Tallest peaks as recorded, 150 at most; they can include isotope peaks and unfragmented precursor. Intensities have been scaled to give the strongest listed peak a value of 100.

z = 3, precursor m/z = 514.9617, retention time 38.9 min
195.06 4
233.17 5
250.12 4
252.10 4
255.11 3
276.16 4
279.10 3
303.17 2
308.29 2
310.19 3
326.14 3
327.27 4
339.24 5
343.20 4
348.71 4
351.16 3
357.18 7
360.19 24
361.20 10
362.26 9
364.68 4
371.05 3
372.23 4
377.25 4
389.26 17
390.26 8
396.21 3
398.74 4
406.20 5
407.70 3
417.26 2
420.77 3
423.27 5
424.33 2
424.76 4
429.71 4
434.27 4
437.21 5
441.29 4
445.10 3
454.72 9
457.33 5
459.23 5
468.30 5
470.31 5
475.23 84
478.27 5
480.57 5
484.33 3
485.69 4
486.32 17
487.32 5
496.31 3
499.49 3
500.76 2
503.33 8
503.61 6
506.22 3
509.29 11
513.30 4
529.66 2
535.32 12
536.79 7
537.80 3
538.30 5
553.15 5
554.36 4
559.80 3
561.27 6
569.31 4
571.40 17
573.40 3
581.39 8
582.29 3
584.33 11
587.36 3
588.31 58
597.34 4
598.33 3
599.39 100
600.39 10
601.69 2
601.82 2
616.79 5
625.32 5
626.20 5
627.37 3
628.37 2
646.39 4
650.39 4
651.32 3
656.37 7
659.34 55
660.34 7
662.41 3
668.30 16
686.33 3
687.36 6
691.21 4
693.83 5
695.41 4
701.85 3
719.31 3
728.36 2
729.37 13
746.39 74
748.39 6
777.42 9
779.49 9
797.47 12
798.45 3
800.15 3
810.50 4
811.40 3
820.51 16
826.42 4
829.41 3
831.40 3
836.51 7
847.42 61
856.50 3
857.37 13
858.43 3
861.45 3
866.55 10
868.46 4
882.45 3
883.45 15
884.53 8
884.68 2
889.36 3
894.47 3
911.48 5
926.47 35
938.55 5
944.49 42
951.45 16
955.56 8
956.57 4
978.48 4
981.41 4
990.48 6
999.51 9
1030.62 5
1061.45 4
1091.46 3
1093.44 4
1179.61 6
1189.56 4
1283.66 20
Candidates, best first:
1. KLFPIPTSALDANR [0.99]
Elemental formula: C70H115N19O20; Monoisotopic mass: 1541.8566 Da; Explained intensity: 54%; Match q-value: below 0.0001; Neutral mass: 1541.863 Da
Interpreted peaks:
  360.19 y3
  475.23 y4
  588.31 y5
  659.34 y6
  746.39 y7
  847.42 y8
  944.49 y9
  389.26 b3
  486.32 b4
  599.39 b5
  884.53 b8
  955.56 b9
  728.36 y7-H2O
  364.68 y7-H2O^2+
  829.41 y8-H2O
  926.47 y9-H2O
  1283.66 y12-H2O
  372.23 b3-NH3
  468.30 b4-H2O
  581.39 b5-H2O
  779.49 b7-H2O
  938.55 b9-NH3
  509.29 precursor-NH3^3+
  357.18 int. PTSA
  361.20 y3 13C
  390.26 b3 13C
  487.32 b4 13C
  600.39 b5 13C
  956.57 b9 13C

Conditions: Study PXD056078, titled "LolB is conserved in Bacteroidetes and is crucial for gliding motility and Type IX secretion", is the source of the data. Sampled organism(s): Flavobacterium johnsoniae. Digestion of the proteins employed trypsin. Measured on timsTOF Pro.